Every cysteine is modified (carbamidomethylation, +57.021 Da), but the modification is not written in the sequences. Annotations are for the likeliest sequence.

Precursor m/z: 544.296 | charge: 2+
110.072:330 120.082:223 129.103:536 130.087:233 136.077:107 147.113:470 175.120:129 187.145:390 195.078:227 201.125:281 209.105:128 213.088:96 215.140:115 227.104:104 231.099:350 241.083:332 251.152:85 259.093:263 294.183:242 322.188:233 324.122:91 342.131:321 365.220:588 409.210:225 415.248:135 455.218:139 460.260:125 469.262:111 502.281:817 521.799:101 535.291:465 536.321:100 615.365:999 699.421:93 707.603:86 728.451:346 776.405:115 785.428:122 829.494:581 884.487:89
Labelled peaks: H immonium = 110.072, F immonium = 120.082, y1-H2O = 129.103, y1-NH3 = 130.087, y1 = 147.113, TI-CO internal = 187.145, HA internal = 209.105, TI internal = 215.140, a2 = 231.099, b2-H2O = 241.083, LH internal = 251.152, b2 = 259.093, y2 = 294.183, LHA internal = 322.188, b3-H2O = 342.131, y3 = 365.220, y7++ = 415.248, b4-H2O = 455.218, y4 = 502.281, parent-H2O++ = 535.291, y5 = 615.365, y6 = 728.451, y7 = 829.494
Putative peptide: EETILHAFK (confident, 99%)
Share of listed intensity explained: 79%
Backbone bonds with an ion: 7 of 8
From protein: Myosin regulatory light chain 10 (MYL10, Q9BUA6)
Location: 156-164
Precursor neutral mass: 1086.577 Da

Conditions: This one is from Homo sapiens. Spectra were acquired by HCD fragmentation.